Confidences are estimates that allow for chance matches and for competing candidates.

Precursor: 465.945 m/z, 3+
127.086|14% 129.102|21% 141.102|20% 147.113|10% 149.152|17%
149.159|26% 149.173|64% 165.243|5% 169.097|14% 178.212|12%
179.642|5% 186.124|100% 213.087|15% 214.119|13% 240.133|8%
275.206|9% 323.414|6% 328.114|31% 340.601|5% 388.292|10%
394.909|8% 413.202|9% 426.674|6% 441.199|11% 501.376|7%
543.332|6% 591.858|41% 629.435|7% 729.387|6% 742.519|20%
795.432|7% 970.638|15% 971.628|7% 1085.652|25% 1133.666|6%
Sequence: NVPDDILQLLKK (0.99)
Modifications: none
Molecular formula: C63H110N16O19
Calculated monoisotopic mass: 1394.8133 Da
Explained intensity: 60%
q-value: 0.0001
Observed mass: 1394.813 Da
Explained peaks: [(129.102, "y1-H2O"), (147.113, "y1"), (186.124, "a2"), (213.087, "internal PD"), (214.119, "b2"), (275.206, "y2"), (328.114, "internal PDD"), (388.292, "y3"), (394.909, "y10 3+"), (441.199, "internal PDDI"), (501.376, "y4"), (543.332, "y9 2+"), (591.858, "y10 2+"), (629.435, "y5"), (742.519, "y6"), (970.638, "y8"), (1085.652, "y9")]

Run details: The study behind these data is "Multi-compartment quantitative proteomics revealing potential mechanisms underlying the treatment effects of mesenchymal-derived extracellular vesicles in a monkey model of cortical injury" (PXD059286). The analysed material came from Macaca mulatta. Sample details: material: depleted plasma; health: cortical injury of primary motor cortex; time: 14 days after injury (before second infusion). Digest: trypsin. Which instrument and fragmentation? Orbitrap Fusion Lumos and HCD.